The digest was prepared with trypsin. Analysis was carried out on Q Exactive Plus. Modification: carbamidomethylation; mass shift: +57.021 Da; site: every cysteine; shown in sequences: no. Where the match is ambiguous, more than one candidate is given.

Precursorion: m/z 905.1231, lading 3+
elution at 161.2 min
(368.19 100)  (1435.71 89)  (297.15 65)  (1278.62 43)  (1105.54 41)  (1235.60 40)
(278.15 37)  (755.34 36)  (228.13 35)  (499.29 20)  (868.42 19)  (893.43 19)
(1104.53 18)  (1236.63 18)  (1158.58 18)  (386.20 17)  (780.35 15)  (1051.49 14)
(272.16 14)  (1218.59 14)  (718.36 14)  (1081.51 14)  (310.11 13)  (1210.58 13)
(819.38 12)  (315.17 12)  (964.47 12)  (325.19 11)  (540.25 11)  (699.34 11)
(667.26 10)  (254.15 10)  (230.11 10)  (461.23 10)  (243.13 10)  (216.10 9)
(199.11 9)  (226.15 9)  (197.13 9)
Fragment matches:
m/z 368.19: b4-H2O
m/z 1435.71: y13
m/z 297.15: b3-H2O
m/z 1278.62: b12
m/z 278.15: y2
m/z 755.34: y7
m/z 228.13: b2
m/z 499.29: b5
m/z 868.42: y8
m/z 386.20: b4
m/z 1051.49: y19 2+
m/z 272.16: int LSA
m/z 1218.59: b23 2+
m/z 718.36: y13 2+
m/z 310.11: int HGD
m/z 1210.58: y11
m/z 315.17: b3
m/z 540.25: y4
m/z 254.15: int LSA-H2O
m/z 243.13: int IE
m/z 216.10: int GSA
m/z 226.15: int PK
Putative peptide: [+43.0058]-ALSAILDIEHGDPKENVLGSAFDMK
Match confidence: speculative, 35%